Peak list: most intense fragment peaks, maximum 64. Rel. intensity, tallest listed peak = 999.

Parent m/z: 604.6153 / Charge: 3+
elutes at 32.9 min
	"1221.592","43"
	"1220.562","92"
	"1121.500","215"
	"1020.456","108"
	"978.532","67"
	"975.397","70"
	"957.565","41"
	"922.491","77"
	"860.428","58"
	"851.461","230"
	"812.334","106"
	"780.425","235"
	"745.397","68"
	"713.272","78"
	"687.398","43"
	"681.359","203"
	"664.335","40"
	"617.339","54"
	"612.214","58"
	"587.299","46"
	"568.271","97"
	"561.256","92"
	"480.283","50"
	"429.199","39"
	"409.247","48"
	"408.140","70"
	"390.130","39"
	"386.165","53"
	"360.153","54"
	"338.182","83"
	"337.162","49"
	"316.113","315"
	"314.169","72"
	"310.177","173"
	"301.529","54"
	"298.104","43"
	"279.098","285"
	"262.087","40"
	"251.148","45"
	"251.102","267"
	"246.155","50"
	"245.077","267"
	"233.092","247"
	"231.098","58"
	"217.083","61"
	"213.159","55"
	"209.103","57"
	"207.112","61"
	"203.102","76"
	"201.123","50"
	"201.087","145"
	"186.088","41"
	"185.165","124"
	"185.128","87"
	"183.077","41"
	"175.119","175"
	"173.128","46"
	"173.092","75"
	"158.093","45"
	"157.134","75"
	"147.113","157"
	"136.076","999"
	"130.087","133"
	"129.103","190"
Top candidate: YDEALVTC(cam)DQHAVYK, 0.99
Monoisotopic mass: 1810.8196 Da | Mass error: +2.5 ppm | Bond coverage: 12 of 14 | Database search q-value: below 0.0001 | From protein: Glutamine synthetase family protein (OGH68_06730, A0ABY6I2R4) | Neutral mass: 1810.824 Da
Peak identities:
  136.08 immonium Y
  316.11 internal-DEA
  279.10 b2
  251.10 a2
  245.08 internal-DE
  1121.50 y9
  129.10 y1-18
  310.18 y2
  147.11 y1
  201.09 internal-EA
  130.09 y1-17
  185.17 internal-LV-28
  1020.46 y8
  1220.56 y10
  561.26 y9^2
  185.13 internal-AL
  157.13 internal-AL-28
  173.09 internal-EA-28
  314.17 internal-EAL
  408.14 b3
  745.40 y6
  217.08 internal-DE-28
  860.43 y7
  209.10 internal-HA
  213.16 internal-LV
  617.34 y5
  480.28 y4
  201.12 internal-VT
  337.16 internal-QHA
  409.25 y3
  173.13 internal-VT-28
  298.10 internal-DEA-18
  183.08 internal-EA-18
  262.09 internal-TC(cam)
  429.20 internal-DEAL
  390.13 b3-18

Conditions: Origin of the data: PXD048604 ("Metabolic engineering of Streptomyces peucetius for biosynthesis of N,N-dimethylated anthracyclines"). The sample was sourced from Streptomyces peucetius subsp. caesius. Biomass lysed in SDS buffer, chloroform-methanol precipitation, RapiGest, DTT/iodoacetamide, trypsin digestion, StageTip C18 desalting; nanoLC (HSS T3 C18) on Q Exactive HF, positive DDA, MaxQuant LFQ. Proteolytic enzyme: trypsin. These are HCD spectra acquired on Q Exactive HF.